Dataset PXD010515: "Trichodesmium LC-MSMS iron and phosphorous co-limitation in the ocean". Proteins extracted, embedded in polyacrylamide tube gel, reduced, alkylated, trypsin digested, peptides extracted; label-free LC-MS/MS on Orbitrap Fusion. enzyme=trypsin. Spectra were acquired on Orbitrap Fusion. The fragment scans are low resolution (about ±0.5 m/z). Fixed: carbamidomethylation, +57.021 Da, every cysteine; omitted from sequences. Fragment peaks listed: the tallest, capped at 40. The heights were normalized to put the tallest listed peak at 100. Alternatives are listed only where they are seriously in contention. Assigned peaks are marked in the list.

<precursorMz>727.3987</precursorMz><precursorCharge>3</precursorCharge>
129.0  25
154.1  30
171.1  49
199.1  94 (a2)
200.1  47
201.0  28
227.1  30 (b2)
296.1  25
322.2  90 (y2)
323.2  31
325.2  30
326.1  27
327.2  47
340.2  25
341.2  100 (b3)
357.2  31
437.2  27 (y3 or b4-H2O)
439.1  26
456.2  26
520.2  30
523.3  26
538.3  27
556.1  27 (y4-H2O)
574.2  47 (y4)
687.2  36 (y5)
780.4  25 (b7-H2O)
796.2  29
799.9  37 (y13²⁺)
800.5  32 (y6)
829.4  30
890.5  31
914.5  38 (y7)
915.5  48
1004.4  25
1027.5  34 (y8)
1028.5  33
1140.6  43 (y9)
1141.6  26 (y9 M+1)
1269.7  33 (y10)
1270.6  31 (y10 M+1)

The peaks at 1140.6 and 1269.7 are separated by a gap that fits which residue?
A residue mass of 129.0, that of glutamate (E), matches the observed gap of 129.1.

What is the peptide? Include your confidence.
IINNQTNLELLNLLHDFR (prob. 99%)

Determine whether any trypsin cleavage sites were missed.
No site was missed.